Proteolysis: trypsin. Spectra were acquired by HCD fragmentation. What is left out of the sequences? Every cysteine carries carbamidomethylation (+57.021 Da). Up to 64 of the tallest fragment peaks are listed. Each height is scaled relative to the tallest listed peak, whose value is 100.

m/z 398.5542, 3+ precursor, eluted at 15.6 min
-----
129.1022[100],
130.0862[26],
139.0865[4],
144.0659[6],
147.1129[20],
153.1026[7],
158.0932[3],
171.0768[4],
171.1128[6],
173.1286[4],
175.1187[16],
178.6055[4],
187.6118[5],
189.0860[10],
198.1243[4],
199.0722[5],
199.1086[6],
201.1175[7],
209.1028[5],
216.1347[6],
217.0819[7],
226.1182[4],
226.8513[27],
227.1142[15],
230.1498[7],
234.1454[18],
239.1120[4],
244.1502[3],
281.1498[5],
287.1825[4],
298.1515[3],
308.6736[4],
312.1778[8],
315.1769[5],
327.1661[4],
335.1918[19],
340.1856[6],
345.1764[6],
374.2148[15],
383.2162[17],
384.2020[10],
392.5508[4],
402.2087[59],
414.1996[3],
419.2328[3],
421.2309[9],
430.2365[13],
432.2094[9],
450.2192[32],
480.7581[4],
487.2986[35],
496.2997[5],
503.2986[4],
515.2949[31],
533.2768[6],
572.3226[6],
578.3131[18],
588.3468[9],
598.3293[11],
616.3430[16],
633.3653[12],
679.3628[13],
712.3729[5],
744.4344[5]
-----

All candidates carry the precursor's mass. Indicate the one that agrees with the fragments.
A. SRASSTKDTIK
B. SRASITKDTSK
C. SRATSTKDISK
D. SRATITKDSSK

SRASITKDTSK, option B.

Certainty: near certain, 99%
Ion assignments:
129.1022,y1-H2O
130.0862,y1-NH3
147.1129,y1
158.0932,b3++
171.0768,internal-TS-H2O
189.0860,internal-TS
199.0722,internal-DT-H2O
216.1347,y2-H2O
217.0819,internal-DT
227.1142,b2-NH3
230.1498,internal-TK
234.1454,y2
281.1498,y5-NH3++
287.1825,a3
298.1515,b3-NH3
308.6736,b6++
315.1769,b3
327.1661,internal-TKD-H2O
335.1918,y3
340.1856,y6++
345.1764,internal-TKD
374.2148,a4
384.2020,b4-H2O
392.5508,precursor-H2O+++
402.2087,b4
421.2309,b8-H2O++
430.2365,b8++
432.2094,y4-H2O
450.2192,y4
480.7581,b9++
487.2986,a5
515.2949,b5
578.3131,y5
588.3468,a6
598.3293,b6-H2O
616.3430,b6
679.3628,y6
744.4344,b7